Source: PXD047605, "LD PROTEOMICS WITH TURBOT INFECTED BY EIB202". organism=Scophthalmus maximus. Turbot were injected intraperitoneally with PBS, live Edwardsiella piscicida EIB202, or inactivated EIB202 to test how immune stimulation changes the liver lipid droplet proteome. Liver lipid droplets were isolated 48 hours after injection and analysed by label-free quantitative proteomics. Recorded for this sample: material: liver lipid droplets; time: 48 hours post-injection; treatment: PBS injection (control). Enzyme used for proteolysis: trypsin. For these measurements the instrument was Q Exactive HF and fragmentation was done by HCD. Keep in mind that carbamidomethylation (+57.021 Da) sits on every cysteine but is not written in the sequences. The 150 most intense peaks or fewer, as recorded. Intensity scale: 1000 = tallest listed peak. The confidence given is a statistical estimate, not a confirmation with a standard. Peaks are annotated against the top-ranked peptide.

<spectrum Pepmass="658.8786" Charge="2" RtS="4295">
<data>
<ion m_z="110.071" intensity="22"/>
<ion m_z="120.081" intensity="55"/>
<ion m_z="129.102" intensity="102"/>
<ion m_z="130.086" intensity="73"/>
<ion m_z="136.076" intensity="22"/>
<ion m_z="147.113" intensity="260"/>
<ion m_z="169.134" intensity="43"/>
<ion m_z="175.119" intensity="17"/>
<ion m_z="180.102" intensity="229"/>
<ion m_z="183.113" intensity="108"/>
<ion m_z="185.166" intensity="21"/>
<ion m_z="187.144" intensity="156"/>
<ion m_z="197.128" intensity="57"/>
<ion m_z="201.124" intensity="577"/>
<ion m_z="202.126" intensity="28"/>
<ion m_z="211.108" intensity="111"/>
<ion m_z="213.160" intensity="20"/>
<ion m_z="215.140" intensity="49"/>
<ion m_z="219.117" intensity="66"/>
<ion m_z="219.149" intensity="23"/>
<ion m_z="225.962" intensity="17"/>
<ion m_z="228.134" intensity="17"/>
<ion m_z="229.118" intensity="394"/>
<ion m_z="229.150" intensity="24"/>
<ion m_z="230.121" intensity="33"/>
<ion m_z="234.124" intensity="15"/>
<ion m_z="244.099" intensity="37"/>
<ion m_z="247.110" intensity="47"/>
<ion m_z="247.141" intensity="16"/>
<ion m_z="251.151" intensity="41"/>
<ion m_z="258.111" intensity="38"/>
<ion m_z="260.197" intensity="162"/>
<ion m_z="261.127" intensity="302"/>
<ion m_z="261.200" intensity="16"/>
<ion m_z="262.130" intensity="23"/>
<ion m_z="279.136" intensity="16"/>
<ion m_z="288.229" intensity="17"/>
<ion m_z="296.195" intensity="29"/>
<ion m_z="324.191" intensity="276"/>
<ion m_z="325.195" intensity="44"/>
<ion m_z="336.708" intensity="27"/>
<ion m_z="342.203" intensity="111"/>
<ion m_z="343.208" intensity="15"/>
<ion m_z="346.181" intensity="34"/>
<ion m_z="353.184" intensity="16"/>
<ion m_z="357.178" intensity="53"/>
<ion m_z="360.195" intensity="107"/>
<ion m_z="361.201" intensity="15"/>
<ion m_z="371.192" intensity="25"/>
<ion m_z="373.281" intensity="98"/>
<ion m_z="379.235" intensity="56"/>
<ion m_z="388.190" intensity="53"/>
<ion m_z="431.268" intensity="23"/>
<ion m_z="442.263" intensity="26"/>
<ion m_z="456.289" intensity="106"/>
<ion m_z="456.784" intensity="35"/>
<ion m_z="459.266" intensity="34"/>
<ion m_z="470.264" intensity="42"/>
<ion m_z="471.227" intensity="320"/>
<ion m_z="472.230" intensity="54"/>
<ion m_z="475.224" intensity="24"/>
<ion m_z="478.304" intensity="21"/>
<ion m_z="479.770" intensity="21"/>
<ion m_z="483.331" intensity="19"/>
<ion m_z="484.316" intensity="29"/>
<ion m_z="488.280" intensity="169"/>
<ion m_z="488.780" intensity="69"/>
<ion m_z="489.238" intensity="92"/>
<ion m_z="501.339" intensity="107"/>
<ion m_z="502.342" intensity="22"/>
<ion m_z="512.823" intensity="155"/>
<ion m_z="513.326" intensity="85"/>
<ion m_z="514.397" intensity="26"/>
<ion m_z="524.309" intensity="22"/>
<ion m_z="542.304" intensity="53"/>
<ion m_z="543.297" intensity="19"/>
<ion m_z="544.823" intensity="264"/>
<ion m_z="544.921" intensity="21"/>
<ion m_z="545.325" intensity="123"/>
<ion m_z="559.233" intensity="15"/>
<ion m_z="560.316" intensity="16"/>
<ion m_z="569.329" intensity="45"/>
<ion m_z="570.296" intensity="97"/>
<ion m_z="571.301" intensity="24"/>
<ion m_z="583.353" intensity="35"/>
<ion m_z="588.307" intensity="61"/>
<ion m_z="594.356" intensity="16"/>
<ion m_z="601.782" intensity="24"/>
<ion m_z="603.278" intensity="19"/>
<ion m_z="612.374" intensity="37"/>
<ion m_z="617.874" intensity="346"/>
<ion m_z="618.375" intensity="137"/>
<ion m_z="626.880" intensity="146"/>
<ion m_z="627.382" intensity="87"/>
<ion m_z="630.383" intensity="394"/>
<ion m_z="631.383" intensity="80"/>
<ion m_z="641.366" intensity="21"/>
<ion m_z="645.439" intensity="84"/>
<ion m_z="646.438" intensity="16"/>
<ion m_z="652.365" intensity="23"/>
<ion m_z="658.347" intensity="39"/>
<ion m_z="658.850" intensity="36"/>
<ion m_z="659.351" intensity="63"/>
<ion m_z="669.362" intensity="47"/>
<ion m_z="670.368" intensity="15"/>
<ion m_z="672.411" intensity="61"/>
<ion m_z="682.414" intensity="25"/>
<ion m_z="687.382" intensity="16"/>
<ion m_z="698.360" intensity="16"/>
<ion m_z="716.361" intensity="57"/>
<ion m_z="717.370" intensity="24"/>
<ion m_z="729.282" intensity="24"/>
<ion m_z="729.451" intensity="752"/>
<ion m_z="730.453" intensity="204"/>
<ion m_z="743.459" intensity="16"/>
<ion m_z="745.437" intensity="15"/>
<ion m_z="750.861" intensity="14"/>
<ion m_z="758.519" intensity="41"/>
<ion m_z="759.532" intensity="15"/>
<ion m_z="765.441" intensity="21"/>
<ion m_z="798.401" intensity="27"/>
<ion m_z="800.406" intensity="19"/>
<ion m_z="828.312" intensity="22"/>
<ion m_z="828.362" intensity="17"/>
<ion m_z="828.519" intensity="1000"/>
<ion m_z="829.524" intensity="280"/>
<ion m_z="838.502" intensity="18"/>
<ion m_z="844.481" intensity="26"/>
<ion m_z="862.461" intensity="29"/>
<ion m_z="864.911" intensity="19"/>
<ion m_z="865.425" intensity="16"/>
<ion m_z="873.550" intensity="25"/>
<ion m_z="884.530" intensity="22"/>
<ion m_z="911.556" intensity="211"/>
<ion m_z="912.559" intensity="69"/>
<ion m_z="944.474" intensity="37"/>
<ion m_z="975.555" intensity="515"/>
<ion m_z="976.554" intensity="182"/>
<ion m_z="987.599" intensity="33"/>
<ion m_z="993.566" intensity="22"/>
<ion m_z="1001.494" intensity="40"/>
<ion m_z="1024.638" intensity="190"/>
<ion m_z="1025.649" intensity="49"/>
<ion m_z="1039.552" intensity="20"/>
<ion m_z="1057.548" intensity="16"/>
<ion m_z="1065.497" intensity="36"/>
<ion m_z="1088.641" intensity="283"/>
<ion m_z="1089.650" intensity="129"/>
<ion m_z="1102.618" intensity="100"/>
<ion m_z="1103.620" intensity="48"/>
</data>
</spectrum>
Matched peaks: 147.113 -> y1 +K | 260.197 -> y2 +L | 373.281 -> y3 +I | 501.339 -> y4 +Q | 630.383 -> y5 +E | 729.451 -> y6 +V | 828.519 -> y7 +V | 975.555 -> y8 +M[Oxidation] | 488.280 -> y8(2+) | 1088.641 -> y9 +L | 544.823 -> y9(2+) | 594.356 -> y10(2+) +V | 229.118 -> b2 +EV | 342.203 -> b3 +L | 489.238 -> b4 +M[Oxidation] | 588.307 -> b5 +V | 944.474 -> b8 +VEQ | 129.102 -> y1-H2O | 130.086 -> y1-NH3 | 483.331 -> y4-H2O | 484.316 -> y4-NH3 | 612.374 -> y5-H2O | 911.556 -> y8-CH4SO | 479.770 -> y8-NH3(2+) | 1024.638 -> y9-CH4SO | 512.823 -> y9-CH4SO(2+) | 211.108 -> b2-H2O | 324.191 -> b3-H2O | 471.227 -> b4-H2O | 524.309 -> b5-CH4SO | 570.296 -> b5-H2O | 669.362 -> b6-H2O | 798.401 -> b7-H2O | 993.566 -> b9-CH4SO | 1039.552 -> b9-H2O | 201.124 -> a2 | 626.880 -> precursor-CH4SO(2+) | 185.166 -> VL-CO internal | 213.160 -> VL internal | 219.117 -> M[Oxidation]V-CO internal | 247.110 -> M[Oxidation]V internal | 258.111 -> EQ internal | 261.127 -> LM[Oxidation] internal | 346.181 -> M[Oxidation]VV internal | 353.184 -> EQI-H2O internal | 357.178 -> VEQ internal | 360.195 -> VLM[Oxidation] internal | 371.192 -> EQI internal | 459.266 -> VLM[Oxidation]V internal | 470.264 -> VEQI internal | 475.224 -> M[Oxidation]VVE internal | 202.126 -> a2 iso1 | 230.121 -> b2 iso1 | 261.200 -> y2 iso1 | 262.130 -> LM[Oxidation] internal iso1 | 325.195 -> b3-H2O iso1 | 343.208 -> b3 iso1 | 361.201 -> VLM[Oxidation] internal iso1 | 472.230 -> b4-H2O iso1 | 488.780 -> y8(2+) iso1 | 502.342 -> y4 iso1 | 513.326 -> y9-CH4SO(2+) iso1 | 545.325 -> y9(2+) iso1 | 571.301 -> b5-H2O iso1 | 627.382 -> precursor-CH4SO(2+) iso1 | 631.383 -> y5 iso1 | 670.368 -> b6-H2O iso1 | 730.453 -> y6 iso1 | 829.524 -> y7 iso1 | 912.559 -> y8-CH4SO iso1 | 976.554 -> y8 iso1 | 1025.649 -> y9-CH4SO iso1 | 1089.650 -> y9 iso1
Proposed sequence: EVLM[Oxidation]VVEQILK - 99%
Bonds covered: 10 of 10 | Order not fixed by the main ion series: none